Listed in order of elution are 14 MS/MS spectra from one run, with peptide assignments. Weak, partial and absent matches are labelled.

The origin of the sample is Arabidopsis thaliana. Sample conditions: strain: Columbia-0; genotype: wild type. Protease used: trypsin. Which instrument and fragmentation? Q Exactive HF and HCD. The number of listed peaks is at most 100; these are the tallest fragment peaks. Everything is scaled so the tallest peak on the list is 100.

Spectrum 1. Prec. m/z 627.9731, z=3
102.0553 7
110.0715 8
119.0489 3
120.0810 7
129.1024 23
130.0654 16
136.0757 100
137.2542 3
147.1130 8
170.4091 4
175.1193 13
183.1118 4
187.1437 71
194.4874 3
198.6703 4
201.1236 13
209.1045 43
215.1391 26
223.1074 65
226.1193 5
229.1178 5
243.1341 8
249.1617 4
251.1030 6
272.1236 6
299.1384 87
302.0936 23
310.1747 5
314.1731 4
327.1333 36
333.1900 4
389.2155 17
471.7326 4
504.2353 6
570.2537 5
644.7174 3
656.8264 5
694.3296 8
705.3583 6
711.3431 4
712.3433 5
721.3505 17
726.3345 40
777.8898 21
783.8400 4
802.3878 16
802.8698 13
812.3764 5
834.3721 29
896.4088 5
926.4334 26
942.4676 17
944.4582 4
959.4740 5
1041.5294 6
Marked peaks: 147.11 (y1), 389.22 (y4), 504.24 (y5), 942.47 (y9), 471.73 (y9^2), 1041.53 (y10), 656.83 (y13^2), 721.35 (y14^2), 777.89 (y15^2), 327.13 (b2), 711.34 (b6), 129.10 (y1-18), 712.34 (y14-18^2), 299.14 (a2), 272.12 (internal-EAA), 314.17 (internal-IEA), 102.06 (E immonium), 110.07 (H immonium), 136.08 (Y immonium)
Likeliest peptide: YYIEAAEVHTSIDAGNK at M+1 [very high, 99%]
Mods: none
Neutral mass: 1880.897 Da (M+1 peak)

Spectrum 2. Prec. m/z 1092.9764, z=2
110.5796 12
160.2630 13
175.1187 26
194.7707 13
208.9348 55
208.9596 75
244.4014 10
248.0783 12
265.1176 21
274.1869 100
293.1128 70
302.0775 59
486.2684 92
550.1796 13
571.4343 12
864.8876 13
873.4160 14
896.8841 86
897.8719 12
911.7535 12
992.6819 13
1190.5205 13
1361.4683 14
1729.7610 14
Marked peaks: 175.12 (y1), 274.19 (y2), 486.27 (y4), 896.88 (y15^2), 293.11 (b2), 864.89 (y15-64^2), 265.12 (a2)
Likeliest peptide: EYVPLC[Carbamidomethyl]M[Oxidation]EC[Carbamidomethyl]LNDGTPDVR at M+1 [high, 90%]
Mods: carbamidomethylation on C6, oxidation on M7 and carbamidomethylation on C9
Neutral mass: 2183.938 Da (M+1 peak)

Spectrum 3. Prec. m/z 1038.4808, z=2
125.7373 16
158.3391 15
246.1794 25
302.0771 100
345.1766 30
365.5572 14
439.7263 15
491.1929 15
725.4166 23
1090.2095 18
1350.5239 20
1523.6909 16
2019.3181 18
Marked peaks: 246.18 (y2), 725.42 (y7), 1350.52 (b12)
Likeliest peptide: AYC[Carbamidomethyl]LAFDDEHGAPPVADVK at M+1 [low, 60%]
Neutral mass: 2074.947 Da (M+1 peak)

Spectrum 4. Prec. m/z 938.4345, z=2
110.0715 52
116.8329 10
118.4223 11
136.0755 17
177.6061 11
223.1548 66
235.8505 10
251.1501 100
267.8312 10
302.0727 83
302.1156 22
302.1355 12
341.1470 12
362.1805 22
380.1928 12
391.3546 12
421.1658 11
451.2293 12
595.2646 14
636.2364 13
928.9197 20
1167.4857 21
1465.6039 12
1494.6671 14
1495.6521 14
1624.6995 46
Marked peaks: 636.24 (y5), 1494.67 (y14), 251.15 (b2), 380.19 (b3), 451.23 (b4), 362.18 (b3-18), 223.15 (a2), 928.92 (p-17^2), 110.07 (H immonium)
Likeliest peptide: HLEAGSLGSSLWC[Carbamidomethyl]GEDR at M+2 [high, 85%]
Mods: carbamidomethylation on C13
Neutral mass: 1874.854 Da (M+2 peak)

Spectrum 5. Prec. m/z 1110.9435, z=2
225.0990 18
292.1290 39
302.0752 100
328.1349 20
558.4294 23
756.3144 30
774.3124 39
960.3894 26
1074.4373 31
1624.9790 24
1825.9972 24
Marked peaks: 292.13 (y2), 225.10 (b2), 774.31 (b7), 960.39 (b8), 1074.44 (b9), 756.31 (b7-18)
Likeliest peptide: SHGNNTYWNGM[Oxidation]FSNTGGSSW at M+1 [moderate, 80%]; SHGNNTYWNGM[Oxidation]FSN[Deamidated]TGGSSW [very low, 5%]
Neutral mass: 2219.872 Da (M+1 peak)

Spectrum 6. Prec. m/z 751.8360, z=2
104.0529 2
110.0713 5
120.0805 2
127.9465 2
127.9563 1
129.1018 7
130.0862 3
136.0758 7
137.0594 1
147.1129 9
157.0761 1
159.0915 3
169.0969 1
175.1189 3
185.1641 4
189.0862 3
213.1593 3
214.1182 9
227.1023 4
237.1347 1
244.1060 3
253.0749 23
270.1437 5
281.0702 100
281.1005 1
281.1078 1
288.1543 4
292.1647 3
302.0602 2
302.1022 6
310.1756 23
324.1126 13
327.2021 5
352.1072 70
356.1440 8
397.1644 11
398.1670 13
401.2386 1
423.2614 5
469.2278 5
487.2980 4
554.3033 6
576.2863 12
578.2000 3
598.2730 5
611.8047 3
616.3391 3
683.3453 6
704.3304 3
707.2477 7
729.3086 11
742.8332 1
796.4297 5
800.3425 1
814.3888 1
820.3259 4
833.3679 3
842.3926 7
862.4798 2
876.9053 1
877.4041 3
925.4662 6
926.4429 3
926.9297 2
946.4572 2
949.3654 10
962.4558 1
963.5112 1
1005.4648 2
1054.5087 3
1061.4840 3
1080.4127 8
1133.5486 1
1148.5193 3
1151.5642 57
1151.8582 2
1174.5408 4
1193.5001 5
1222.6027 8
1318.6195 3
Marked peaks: 147.11 (y1), 310.18 (y2), 423.26 (y3), 554.30 (y4), 683.35 (y5), 796.43 (y6), 925.47 (y7), 1054.51 (y8), 1151.56 (y9), 576.29 (y9^2), 1222.60 (y10), 611.80 (y10^2), 281.07 (b2), 352.11 (b3), 578.20 (b5), 707.25 (b6), 820.33 (b7), 949.37 (b8), 1080.41 (b9), 1193.50 (b10), 129.10 (y1-18), 130.09 (y1-17), 292.16 (y2-18), 1133.55 (y9-18), 253.07 (a2), 324.11 (a3), 742.83 (p-18^2), 169.10 (internal-AP), 227.10 (internal-PE), 356.14 (internal-PEE), 469.23 (internal-PEEI), 598.27 (internal-PEEIE), 729.31 (internal-PEEIEM), 104.05 (M immonium), 110.07 (H immonium), 136.08 (Y immonium)
Likeliest peptide: C[Pyro-carbamidomethyl]HAPEEIEMIYK [moderate, 75%]
Neutral mass: 1501.657 Da

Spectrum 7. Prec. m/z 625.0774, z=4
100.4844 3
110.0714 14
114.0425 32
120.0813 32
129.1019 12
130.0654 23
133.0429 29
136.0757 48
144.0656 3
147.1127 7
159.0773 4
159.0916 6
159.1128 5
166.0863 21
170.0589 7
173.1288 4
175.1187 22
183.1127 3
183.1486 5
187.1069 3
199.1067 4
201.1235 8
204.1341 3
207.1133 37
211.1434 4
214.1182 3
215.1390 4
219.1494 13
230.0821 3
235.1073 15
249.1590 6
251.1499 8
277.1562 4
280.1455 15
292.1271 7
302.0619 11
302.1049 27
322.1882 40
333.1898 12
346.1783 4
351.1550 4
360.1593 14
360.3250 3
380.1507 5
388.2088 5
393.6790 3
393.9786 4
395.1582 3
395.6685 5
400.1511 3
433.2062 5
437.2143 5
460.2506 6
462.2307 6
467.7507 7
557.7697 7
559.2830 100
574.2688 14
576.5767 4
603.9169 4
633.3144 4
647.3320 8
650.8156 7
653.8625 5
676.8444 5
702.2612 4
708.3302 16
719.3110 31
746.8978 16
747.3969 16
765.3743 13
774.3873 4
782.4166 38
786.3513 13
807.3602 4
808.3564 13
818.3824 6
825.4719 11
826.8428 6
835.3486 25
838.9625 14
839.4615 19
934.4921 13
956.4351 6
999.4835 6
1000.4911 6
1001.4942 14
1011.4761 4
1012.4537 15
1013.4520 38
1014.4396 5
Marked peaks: 175.12 (y1), 333.19 (y3), 462.23 (y4), 559.28 (y5), 280.15 (y5^2), 719.31 (y6), 360.16 (y6^2), 818.38 (y7), 251.15 (b2), 388.21 (b3), 653.86 (b11^2), 746.90 (b13^2), 782.42 (b14^2), 838.96 (b15^2), 351.16 (y6-18^2), 322.19 (internal-HAL), 110.07 (H immonium), 133.04 (C(cam) immonium), 747.40 (b13^2+i), 839.46 (b15^2+i)
Likeliest peptide: LHHALLELHLEEGALVC[Carbamidomethyl]PETGR at M+3 [very high, 99%]
Mods: carbamidomethylation on C17
Source protein: Multifunctional methyltransferase subunit TRM112 homolog A (TRM112A, Q8LFJ5)
Neutral mass: 2496.280 Da (M+3 peak)

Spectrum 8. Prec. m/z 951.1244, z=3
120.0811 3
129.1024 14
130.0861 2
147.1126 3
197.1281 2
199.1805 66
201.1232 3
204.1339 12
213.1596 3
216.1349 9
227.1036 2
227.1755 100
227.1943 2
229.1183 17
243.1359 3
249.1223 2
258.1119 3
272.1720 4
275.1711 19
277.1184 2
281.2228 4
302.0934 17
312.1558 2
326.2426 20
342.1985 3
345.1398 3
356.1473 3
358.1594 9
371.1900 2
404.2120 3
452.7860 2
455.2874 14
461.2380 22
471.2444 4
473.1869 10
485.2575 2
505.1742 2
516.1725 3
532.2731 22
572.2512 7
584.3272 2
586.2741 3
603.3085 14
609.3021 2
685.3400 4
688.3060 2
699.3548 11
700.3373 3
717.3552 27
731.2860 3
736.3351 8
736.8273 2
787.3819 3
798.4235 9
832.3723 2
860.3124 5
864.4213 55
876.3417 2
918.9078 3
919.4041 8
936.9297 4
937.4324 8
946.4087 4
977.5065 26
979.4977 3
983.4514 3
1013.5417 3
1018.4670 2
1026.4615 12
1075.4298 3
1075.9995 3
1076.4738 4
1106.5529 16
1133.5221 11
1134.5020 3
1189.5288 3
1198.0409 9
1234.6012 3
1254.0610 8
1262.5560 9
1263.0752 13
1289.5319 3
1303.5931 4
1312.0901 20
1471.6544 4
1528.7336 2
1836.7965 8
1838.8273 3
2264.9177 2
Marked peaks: 147.11 (y1), 204.13 (y2), 275.17 (y3), 404.21 (y4), 461.24 (y5), 532.27 (y6), 603.31 (y7), 717.36 (y8), 864.42 (y9), 977.51 (y10), 1106.55 (y11), 1234.60 (y12), 1836.80 (y17), 918.91 (y17^2), 1026.46 (y19^2), 1076.00 (y20^2), 1133.52 (y21^2), 1198.04 (y22^2), 1262.56 (y23^2), 1312.09 (y24^2), 227.18 (b2), 326.24 (b3), 455.29 (b4), 584.33 (b5), 699.35 (b6), 798.42 (b7), 1013.54 (b9), 1528.73 (b13), 936.93 (b16^2), 129.10 (y1-18), 130.09 (y1-17), 586.27 (y7-17), 700.34 (y8-17), 609.30 (y12-17^2), 1189.53 (y22-17^2), 1254.06 (y23-17^2), 1303.59 (y24-17^2), 199.18 (a2), 201.12 (internal-VE-28), 213.16 (internal-LV), 216.13 (internal-SK), 227.10 (internal-PE), 229.12 (internal-VE), 243.14 (internal-EI), 345.14 (internal-SQE), 356.15 (internal-PEE), 358.16 (internal-VEE), 371.19 (internal-QEI), 471.24 (internal-LVEE), 473.19 (internal-VEED), 505.17 (internal-EC[Carbamidomethyl]SQ), 516.17 (internal-PEEC[Carbamidomethyl]), 120.08 (F immonium), 919.40 (y17^2+i), 937.43 (b16^2+i)
Likeliest peptide: ILVEEDVSKPEEC[Carbamidomethyl]SQEIFNAAGEAGK at M+2 [very high, 99%]
Mods: carbamidomethylation on C13
Neutral mass: 2850.351 Da (M+2 peak)

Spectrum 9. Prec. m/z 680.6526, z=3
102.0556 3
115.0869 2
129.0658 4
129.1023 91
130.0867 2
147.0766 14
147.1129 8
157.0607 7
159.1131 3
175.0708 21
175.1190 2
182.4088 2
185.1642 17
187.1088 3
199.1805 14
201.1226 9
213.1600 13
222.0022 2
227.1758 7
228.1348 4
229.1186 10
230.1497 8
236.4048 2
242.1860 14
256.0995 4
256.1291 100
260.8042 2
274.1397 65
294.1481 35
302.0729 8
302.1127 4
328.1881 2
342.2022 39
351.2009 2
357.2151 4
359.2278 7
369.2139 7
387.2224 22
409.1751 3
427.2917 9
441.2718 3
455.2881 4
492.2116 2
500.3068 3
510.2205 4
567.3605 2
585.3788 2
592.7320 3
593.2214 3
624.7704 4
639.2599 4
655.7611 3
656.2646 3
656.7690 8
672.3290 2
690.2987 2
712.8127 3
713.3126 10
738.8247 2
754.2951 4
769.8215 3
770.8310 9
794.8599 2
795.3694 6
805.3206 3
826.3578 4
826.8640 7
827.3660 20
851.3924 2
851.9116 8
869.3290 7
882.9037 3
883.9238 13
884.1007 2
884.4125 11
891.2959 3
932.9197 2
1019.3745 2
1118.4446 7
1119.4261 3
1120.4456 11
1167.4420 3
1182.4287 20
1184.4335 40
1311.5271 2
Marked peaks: 147.11 (y1), 294.15 (y2), 409.18 (y3), 510.22 (y4), 639.26 (y5), 754.30 (y6), 869.33 (y7), 1184.43 (y9), 592.73 (y9^2), 656.77 (y10^2), 713.31 (y11^2), 770.83 (y12^2), 827.37 (y13^2), 883.92 (y14^2), 175.07 (b2), 274.14 (b3), 387.22 (b4), 500.31 (b5), 129.10 (y1-18), 130.09 (y1-17), 230.15 (y2-64), 492.21 (y4-18), 805.32 (y7-64), 1120.45 (y9-64), 624.77 (y10-64^2), 738.82 (y12-64^2), 795.37 (y13-64^2), 851.91 (y14-64^2), 157.06 (b2-18), 256.13 (b3-18), 369.21 (b4-18), 147.08 (a2), 359.23 (a4), 159.11 (internal-SV-28), 185.16 (internal-VL-28), 187.11 (internal-SV), 199.18 (internal-LI-28), 201.12 (internal-ID-28), 213.16 (internal-VL), 227.18 (internal-LI), 229.12 (internal-ID), 242.19 (internal-IK), 342.20 (internal-LID), 357.22 (internal-DIK), 441.27 (internal-VLID), 455.29 (internal-LIDI), 102.06 (E immonium)
Likeliest peptide: SSVLIDIKPW[Dioxidation]DDETDM[Oxidation]K [high, 90%]
Mods: dioxidation on W10 and oxidation on M16
Neutral mass: 2038.936 Da

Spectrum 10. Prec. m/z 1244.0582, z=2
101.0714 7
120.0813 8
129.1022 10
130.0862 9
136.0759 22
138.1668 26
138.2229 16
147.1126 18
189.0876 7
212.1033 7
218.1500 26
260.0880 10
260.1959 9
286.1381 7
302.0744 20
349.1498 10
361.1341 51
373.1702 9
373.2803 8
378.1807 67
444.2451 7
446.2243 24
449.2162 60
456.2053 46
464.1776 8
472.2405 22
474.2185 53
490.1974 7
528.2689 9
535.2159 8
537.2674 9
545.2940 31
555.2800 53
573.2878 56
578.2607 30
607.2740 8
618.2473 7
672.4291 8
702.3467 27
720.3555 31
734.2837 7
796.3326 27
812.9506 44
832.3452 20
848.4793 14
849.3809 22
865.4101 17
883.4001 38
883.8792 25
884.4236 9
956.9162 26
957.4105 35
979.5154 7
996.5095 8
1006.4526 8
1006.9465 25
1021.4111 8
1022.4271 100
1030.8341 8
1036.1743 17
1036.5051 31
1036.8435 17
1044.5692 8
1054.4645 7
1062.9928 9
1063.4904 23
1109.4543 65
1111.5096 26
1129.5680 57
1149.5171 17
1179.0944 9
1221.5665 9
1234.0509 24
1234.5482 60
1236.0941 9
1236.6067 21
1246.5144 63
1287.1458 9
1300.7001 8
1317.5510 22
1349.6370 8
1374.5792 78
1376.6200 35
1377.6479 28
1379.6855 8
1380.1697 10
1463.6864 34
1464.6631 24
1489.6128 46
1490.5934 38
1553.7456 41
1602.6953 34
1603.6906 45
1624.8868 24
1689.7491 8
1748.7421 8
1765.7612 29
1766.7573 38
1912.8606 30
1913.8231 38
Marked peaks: 147.11 (y1), 218.15 (y2), 378.18 (y3), 449.22 (y4), 578.26 (y5), 796.33 (y7), 1022.43 (y9), 1109.45 (y10), 1246.51 (y11), 1317.55 (y12), 1374.58 (y13), 1489.61 (y14), 1602.70 (y15), 1765.76 (y16), 956.92 (y17^2), 1006.45 (y18^2), 1062.99 (y19^2), 189.09 (b2), 361.13 (b4), 474.22 (b5), 573.29 (b6), 720.36 (b7), 996.51 (b9), 1111.51 (b10), 1463.69 (b14), 1689.75 (b16), 1054.46 (b20^2), 129.10 (y1-18), 130.09 (y1-17), 1748.74 (y16-17), 456.21 (b5-18), 555.28 (b6-18), 702.35 (b7-18), 865.41 (b8-18), 1221.57 (b12-18), 446.22 (a5), 545.29 (a6), 1234.05 (p-18^2), 1234.55 (p-17^2), 260.09 (internal-SGD), 286.14 (internal-GDL), 373.17 (internal-SGDL), 120.08 (F immonium), 136.08 (Y immonium), 957.41 (y17^2+i), 1006.95 (y18^2+i), 1063.49 (y19^2+i), 1603.69 (y15+i), 1766.76 (y16+i)
Likeliest peptide: TSGDLVFYLDGAHSPESMEAC[Carbamidomethyl]AK at M+2 [very high, 99%]
Mods: carbamidomethylation on C21
Neutral mass: 2486.102 Da (M+2 peak)

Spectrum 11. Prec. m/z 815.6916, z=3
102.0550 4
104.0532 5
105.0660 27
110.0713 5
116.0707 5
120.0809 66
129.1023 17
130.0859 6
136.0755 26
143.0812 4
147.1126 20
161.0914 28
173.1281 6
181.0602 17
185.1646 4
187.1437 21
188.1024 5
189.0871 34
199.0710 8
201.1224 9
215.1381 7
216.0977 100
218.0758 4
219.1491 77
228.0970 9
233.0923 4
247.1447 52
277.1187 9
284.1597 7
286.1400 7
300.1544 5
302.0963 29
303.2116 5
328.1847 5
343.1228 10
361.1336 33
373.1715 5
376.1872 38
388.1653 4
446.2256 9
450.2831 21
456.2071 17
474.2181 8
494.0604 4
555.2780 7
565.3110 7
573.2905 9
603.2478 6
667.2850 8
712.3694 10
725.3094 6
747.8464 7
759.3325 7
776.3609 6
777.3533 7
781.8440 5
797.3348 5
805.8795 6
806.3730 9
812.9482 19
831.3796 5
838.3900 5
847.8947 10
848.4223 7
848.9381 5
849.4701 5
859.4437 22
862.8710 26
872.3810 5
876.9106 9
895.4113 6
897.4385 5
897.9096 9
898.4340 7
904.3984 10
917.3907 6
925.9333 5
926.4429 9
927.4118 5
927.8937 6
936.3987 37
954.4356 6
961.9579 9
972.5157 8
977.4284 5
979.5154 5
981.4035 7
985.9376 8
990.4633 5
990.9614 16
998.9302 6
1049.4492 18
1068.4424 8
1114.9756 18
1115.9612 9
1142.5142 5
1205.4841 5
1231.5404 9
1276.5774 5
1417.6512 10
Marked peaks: 147.11 (y1), 303.21 (y2), 450.28 (y3), 565.31 (y4), 712.37 (y5), 859.44 (y6), 972.52 (y7), 897.91 (y15^2), 998.93 (y17^2), 1049.45 (y18^2), 1114.98 (y19^2), 216.10 (b2), 129.10 (y1-18), 130.09 (y1-17), 199.07 (b2-17), 188.10 (a2), 361.13 (internal-DSAS), 102.06 (E immonium), 104.05 (M immonium), 120.08 (F immonium)
Likeliest peptide: SQMTDSASSGDM[Oxidation]EEIFFDFRK at M+1 [high, 90%]
Mods: oxidation on M12
Neutral mass: 2444.053 Da (M+1 peak)

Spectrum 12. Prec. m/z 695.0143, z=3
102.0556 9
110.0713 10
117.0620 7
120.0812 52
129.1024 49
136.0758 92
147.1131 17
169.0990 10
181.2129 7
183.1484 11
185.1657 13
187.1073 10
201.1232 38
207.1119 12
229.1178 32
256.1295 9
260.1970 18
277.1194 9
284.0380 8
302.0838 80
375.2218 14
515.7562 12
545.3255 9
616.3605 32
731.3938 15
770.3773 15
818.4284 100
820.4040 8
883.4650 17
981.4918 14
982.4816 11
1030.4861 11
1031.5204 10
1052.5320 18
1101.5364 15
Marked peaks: 147.11 (y1), 260.20 (y2), 375.22 (y3), 545.33 (y5), 616.36 (y6), 731.39 (y7), 818.43 (y8), 981.49 (y9), 1052.53 (y10), 229.12 (b2), 770.38 (b7), 883.47 (b8), 1030.49 (b9), 515.76 (b9^2), 1101.54 (b10), 129.10 (y1-18), 201.12 (a2), 102.06 (E immonium), 110.07 (H immonium), 136.08 (Y immonium)
Likeliest peptide: VEAYHGLLM[Oxidation]AYSDAGLDLK at M+1 [very high, 99%]
Mods: oxidation on M9
Neutral mass: 2082.021 Da (M+1 peak)

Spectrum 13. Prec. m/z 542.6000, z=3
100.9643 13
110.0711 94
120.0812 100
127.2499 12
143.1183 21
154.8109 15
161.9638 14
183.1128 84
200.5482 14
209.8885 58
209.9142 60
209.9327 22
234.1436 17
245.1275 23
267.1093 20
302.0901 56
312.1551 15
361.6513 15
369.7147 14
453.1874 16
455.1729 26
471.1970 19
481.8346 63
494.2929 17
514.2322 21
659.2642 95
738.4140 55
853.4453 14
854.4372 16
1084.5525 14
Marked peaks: 234.14 (y2), 494.29 (y4), 738.41 (y6), 369.71 (y6^2), 853.45 (y7), 267.11 (b2), 455.17 (b4), 659.26 (b6), 245.13 (internal-PF), 110.07 (H immonium), 120.08 (F immonium)
Likeliest peptide: HEGMFGIDPFFISK at M+1 [very high, 99%]
Mods: none
Neutral mass: 1624.778 Da (M+1 peak)

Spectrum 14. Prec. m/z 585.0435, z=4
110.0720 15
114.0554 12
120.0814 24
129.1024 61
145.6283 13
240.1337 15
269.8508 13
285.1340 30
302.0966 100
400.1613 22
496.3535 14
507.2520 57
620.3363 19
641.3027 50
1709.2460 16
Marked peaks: 507.25 (y4), 620.34 (y5), 285.13 (b2), 400.16 (b3), 641.30 (b5), 129.10 (y1-18), 110.07 (H immonium), 120.08 (F immonium)
Likeliest peptide: FHDLQLSMEKLENELSSWK at M+3 [high, 90%]
Mods: none
Neutral mass: 2336.145 Da (M+3 peak)